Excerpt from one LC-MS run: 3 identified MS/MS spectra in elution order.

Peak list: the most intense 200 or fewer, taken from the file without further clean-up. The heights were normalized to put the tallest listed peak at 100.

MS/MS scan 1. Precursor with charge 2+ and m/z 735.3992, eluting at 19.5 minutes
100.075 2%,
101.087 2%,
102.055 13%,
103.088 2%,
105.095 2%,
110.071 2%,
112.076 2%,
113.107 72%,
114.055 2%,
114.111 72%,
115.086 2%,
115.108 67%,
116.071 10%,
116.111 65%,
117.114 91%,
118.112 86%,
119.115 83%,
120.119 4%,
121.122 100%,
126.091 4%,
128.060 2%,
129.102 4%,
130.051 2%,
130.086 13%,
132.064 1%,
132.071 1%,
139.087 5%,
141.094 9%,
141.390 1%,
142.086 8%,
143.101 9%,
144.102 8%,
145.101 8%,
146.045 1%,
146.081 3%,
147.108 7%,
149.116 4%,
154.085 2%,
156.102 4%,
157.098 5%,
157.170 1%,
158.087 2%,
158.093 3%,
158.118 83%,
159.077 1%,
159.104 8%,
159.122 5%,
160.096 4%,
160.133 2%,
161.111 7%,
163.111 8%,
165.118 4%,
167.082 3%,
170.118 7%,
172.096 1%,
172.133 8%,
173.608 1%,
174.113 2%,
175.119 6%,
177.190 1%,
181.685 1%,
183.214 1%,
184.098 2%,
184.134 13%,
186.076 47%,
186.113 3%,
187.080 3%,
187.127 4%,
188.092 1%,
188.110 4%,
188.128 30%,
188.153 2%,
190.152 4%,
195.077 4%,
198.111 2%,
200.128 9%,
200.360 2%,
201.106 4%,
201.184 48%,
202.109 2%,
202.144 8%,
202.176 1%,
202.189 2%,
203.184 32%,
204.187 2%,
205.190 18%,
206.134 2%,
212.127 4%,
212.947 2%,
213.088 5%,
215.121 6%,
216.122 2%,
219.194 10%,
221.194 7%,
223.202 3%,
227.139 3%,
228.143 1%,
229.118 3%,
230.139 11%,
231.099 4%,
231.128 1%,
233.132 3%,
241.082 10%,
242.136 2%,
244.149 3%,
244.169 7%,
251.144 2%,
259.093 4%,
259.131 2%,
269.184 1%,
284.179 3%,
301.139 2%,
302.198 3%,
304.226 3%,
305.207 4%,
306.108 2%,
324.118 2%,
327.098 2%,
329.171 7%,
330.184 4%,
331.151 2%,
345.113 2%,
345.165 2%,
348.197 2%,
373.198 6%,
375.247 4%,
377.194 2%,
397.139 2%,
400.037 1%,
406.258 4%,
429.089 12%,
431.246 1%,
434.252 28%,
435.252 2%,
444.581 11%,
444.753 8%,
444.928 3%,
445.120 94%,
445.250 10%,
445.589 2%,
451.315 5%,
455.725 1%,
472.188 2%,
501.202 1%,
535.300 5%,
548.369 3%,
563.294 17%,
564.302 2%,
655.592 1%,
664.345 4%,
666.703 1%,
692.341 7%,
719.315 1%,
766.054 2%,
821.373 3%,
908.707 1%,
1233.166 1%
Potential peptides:
- (itraq8)-EEEETPK(itraq8), probability 0.90
Precursor error: -2.2 ppm; Explained intensity: 47%
Identified fragments:
* 102.055 = immonium E
* 113.107 = tag reporter
* 114.111 = tag reporter
* 115.108 = tag reporter
* 116.111 = tag reporter
* 117.114 = tag reporter
* 118.112 = tag reporter
* 119.115 = tag reporter
* 120.119 = tag reporter
* 121.122 = tag reporter
* 305.207 = intact tag
* 406.258 = a1
* 434.252 = b1
* 435.252 = b1 13C
* 445.250 = y5-18^2
* 451.315 = y1
* 535.300 = a2
* 548.369 = y2
* 563.294 = b2
* 564.302 = b2 13C
* 664.345 = a3
* 692.341 = b3
* 821.373 = b4

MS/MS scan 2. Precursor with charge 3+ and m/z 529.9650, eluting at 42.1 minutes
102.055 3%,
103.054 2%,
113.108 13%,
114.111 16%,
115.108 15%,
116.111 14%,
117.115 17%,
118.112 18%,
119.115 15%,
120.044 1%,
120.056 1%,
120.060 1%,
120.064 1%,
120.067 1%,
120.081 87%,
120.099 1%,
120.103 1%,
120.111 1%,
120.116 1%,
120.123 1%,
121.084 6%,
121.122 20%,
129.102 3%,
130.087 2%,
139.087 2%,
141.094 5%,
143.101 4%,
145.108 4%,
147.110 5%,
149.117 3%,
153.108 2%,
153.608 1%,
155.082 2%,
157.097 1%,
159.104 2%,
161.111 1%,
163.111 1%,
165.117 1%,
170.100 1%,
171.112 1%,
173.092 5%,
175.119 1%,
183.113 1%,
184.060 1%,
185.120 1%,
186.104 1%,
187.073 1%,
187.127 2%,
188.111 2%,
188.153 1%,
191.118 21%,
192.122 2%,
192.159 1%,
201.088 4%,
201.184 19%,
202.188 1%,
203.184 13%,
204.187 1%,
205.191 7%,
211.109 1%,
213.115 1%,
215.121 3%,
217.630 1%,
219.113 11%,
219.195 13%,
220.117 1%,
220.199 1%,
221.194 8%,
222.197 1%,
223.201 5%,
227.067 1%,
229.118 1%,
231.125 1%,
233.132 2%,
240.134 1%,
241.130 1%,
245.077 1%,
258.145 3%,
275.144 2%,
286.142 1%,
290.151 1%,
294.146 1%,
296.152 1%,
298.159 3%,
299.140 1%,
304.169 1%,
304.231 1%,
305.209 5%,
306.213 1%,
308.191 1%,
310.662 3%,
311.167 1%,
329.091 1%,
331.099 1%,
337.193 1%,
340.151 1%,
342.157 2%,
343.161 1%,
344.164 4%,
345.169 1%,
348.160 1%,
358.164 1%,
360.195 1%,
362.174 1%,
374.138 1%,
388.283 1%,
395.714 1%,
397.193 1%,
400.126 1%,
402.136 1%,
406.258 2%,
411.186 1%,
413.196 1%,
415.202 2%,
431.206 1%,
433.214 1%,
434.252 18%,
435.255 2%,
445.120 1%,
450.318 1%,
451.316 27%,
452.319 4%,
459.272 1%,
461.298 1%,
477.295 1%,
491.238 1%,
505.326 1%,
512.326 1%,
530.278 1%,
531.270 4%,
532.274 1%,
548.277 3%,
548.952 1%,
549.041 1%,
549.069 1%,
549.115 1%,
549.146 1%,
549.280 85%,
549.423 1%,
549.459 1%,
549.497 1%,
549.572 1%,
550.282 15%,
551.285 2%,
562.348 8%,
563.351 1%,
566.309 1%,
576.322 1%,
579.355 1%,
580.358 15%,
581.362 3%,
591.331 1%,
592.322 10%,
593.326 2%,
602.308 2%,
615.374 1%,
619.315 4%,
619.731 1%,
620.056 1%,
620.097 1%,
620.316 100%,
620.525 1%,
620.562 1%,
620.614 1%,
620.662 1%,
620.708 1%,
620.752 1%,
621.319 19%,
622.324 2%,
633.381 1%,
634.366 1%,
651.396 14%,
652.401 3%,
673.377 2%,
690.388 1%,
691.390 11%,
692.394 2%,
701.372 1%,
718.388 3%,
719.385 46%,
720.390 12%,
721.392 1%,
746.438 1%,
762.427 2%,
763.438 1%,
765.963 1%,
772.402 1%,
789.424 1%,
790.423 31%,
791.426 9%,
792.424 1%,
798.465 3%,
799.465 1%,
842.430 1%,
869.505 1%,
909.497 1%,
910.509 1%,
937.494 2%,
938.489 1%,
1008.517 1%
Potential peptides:
- (itraq8)-EDAVAFAEK(itraq8), probability 0.99
Precursor error: -2.1 ppm; Explained intensity: 65%
Identified fragments:
* 102.055 = immonium E
* 113.108 = tag reporter
* 114.111 = tag reporter
* 115.108 = tag reporter
* 116.111 = tag reporter
* 117.115 = tag reporter
* 118.112 = tag reporter
* 119.115 = tag reporter
* 120.103 = tag reporter
* 120.111 = tag reporter
* 120.116 = tag reporter
* 120.123 = tag reporter
* 121.122 = tag reporter
* 171.112 = AV internal
* 173.092 = AE-28 internal
* 187.073 = DA internal
* 191.118 = AF-28 internal
* 192.122 = AF-28 internal 13C
* 201.088 = AE internal
* 219.113 = AF internal
* 220.117 = AF internal 13C
* 286.142 = DAV internal
* 290.151 = AFA internal
* 305.209 = intact tag
* 306.213 = intact tag 13C
* 348.160 = FAE internal
* 406.258 = a1
* 434.252 = b1
* 435.255 = b1 13C
* 451.316 = y1
* 452.319 = y1 13C
* 549.280 = b2
* 562.348 = y2-18
* 563.351 = y2-18 13C
* 580.358 = y2
* 581.362 = y2 13C
* 592.322 = a3
* 593.326 = a3 13C
* 602.308 = b3-18
* 620.316 = b3
* 633.381 = y3-18
* 634.366 = y3-17
* 651.396 = y3
* 652.401 = y3 13C
* 691.390 = a4
* 692.394 = a4 13C
* 701.372 = b4-18
* 719.385 = b4
* 720.390 = b4 13C
* 721.392 = b4 13C2
* 762.427 = a5
* 763.438 = a5 13C
* 790.423 = b5
* 791.426 = b5 13C
* 792.424 = b5 13C2
* 798.465 = y4
* 799.465 = y4 13C
* 869.505 = y5
* 909.497 = a6
* 910.509 = a6 13C
* 937.494 = b6
* 938.489 = b6 13C

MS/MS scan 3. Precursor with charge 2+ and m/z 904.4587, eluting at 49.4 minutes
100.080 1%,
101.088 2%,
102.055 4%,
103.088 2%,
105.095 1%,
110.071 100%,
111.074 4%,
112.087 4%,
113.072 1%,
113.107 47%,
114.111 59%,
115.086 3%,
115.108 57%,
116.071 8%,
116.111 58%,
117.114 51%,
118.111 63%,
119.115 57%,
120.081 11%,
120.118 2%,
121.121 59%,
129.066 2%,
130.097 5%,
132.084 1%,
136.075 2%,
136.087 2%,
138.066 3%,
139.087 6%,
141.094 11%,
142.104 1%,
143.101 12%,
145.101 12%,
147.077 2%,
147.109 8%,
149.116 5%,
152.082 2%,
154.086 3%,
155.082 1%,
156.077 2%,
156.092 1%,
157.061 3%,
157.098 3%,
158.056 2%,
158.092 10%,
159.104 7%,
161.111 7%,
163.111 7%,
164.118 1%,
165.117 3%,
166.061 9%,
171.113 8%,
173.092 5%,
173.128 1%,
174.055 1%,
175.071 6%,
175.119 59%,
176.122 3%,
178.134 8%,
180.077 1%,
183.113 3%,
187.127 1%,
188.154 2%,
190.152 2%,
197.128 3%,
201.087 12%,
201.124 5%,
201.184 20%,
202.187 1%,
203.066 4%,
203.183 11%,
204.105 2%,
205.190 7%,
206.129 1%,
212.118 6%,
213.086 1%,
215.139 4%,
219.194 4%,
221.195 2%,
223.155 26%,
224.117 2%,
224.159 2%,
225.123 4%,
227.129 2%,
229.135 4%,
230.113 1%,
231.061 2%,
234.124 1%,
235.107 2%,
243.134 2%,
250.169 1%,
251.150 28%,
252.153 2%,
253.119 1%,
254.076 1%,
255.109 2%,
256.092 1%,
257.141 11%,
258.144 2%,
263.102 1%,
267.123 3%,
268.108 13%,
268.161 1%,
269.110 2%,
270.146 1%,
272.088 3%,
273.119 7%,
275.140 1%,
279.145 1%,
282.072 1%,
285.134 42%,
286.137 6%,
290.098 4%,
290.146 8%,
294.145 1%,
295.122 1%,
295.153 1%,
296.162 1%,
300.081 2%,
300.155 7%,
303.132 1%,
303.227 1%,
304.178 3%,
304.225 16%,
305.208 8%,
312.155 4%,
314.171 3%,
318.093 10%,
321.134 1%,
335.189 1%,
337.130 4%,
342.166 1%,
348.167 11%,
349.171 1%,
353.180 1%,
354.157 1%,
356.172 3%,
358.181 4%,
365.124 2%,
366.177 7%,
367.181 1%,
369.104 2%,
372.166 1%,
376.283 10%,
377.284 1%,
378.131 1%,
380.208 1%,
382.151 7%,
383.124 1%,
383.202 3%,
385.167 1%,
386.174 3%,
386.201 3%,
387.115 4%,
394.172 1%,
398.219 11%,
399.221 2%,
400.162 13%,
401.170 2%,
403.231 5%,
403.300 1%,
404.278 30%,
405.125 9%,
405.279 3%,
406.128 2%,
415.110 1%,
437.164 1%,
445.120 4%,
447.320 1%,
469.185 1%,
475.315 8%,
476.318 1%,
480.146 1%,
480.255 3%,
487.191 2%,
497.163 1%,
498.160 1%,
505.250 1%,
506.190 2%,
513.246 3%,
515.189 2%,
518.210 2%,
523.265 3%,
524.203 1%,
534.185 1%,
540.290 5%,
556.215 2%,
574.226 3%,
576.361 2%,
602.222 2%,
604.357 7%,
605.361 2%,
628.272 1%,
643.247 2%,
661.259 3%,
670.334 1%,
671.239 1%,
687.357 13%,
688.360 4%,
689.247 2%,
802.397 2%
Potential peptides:
- (itraq8)-VAELSSDDFHLDR, probability 0.99
Precursor error: -1.5 ppm; Explained intensity: 59%
Identified fragments:
* 102.055 = immonium E
* 110.071 = immonium H
* 111.074 = immonium H 13C
* 112.087 = immonium R-17
* 113.107 = tag reporter
* 114.111 = tag reporter
* 115.108 = tag reporter
* 116.111 = tag reporter
* 117.114 = tag reporter
* 118.111 = tag reporter
* 119.115 = tag reporter
* 120.118 = tag reporter
* 121.121 = tag reporter
* 158.092 = y1-17
* 175.119 = y1
* 176.122 = y1 13C
* 272.088 = SSD-18 internal
* 273.119 = y2-17
* 290.098 = SSD internal
* 290.146 = y2
* 296.162 = AEL-18 internal
* 300.081 = SDD-18 internal
* 305.208 = intact tag
* 314.171 = AEL internal
* 318.093 = SDD internal
* 366.177 = HLD internal
* 367.181 = HLD internal 13C
* 376.283 = a1
* 377.284 = a1 13C
* 378.131 = DDF internal
* 386.201 = y3-17
* 398.219 = FHL internal
* 399.221 = FHL internal 13C
* 400.162 = DFH internal
* 401.170 = DFH internal 13C
* 403.231 = y3
* 404.278 = b1
* 405.125 = SSDD internal
* 405.279 = b1 13C
* 406.128 = SSDD internal 13C
* 447.320 = a2
* 475.315 = b2
* 476.318 = b2 13C
* 513.246 = DFHL internal
* 515.189 = DDFH internal
* 523.265 = y4-17
* 540.290 = y4
* 576.361 = a3
* 604.357 = b3
* 605.361 = b3 13C
* 670.334 = y5-17
* 687.357 = y5
* 688.360 = y5 13C
* 802.397 = y6

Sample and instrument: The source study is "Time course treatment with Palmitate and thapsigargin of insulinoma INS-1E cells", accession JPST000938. In terms of species, the sample is from Rattus rattus. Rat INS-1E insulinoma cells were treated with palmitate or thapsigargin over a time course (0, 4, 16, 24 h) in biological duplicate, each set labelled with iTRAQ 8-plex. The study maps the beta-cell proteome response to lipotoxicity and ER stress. Experimental condition: material: INS-1E insulinoma cells; strain: INS-1E. The enzyme used for digestion was trypsin. Setup: LTQ Orbitrap Velos, HCD.